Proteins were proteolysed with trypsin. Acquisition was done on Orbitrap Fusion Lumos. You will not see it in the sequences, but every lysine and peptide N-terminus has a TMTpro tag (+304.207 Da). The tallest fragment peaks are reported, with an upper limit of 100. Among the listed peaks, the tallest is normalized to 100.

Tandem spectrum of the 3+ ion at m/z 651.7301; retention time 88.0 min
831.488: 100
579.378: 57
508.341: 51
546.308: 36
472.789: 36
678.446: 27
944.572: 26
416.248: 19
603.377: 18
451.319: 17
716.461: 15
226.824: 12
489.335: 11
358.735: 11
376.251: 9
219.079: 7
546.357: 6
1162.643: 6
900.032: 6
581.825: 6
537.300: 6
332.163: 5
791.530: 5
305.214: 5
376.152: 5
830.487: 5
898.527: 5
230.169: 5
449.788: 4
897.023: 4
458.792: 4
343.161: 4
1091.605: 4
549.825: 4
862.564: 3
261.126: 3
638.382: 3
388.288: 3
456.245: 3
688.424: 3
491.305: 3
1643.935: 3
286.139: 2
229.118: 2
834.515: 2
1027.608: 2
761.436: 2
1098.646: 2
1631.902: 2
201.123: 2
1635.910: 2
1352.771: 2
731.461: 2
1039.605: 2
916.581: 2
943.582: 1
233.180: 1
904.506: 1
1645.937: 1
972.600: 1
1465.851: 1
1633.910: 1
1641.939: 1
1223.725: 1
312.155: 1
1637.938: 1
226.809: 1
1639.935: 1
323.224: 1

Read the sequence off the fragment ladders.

At charge 3+, a precursor m/z of 651.7301 gives a neutral mass of 1952.168 Da.

The y ions, taken from the C-terminus, build up from water plus a proton (19.018):
y1 451.319: +432.301 = K(+304.21)
y2 508.341: +57.022 = G
y3 579.378: +71.037 = A
y4 678.446: +99.068 = V
y5 791.530: +113.084 = L/I
y6 862.564: +71.034 = A
Last y ion to MH+: 1090.61 = an unresolved gap

b ladder as read from the N-terminus, with a proton (1.007) as the base:
b1 376.251: +375.244 = A with the terminal +304.21
b2 489.335: +113.084 = L/I
b3 546.357: +57.022 = G
b4 603.377: +57.020 = G
b5 716.461: +113.084 = L/I
b6 831.488: +115.027 = D
b7 944.572: +113.084 = L/I
b8 1091.605: +147.033 = M(+15.99)
b9 1162.643: +71.038 = A

The peptide comes out as ALGGLDIM(ox)ALVAGK, calculated mass 1952.163 Da. The mass differences alone cannot distinguish L from I.

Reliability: high, 99%
Peak assignments:
451.32,y1
508.34,y2
579.38,y3
678.45,y4
791.53,y5
862.56,y6
376.25,b1
489.34,b2
546.36,b3
603.38,b4
716.46,b5
831.49,b6
944.57,b7
1091.61,b8
1162.64,b9
1027.61,b8-CH4SO
1098.65,b9-CH4SO
916.58,a7
201.12,internal LD-CO
219.08,internal M(ox)A
229.12,internal LD
261.13,internal IM(ox)
286.14,internal GLD
332.16,internal IM(ox)A
343.16,internal GGLD
376.15,internal DIM(ox)
305.21,cleaved tag